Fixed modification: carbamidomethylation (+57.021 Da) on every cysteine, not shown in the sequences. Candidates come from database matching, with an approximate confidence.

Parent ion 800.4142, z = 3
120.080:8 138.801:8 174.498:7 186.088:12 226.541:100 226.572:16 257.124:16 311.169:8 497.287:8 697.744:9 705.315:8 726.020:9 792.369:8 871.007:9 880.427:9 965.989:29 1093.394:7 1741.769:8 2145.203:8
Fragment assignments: 965.989 = y18^2, 186.088 = b2, 257.124 = b3, 880.427 = y16-NH3^2
Likeliest peptide: ANAVLPGTIATDINKEDLSDDVK 0.60; else something else 0.40
Neutral mass: 2398.221 Da

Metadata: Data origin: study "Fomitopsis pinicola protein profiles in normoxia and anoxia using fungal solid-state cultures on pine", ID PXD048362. Material from Fomitopsis pinicola was analysed. Digestion was done with trypsin. The mass spectrometer was Orbitrap Exploris 480.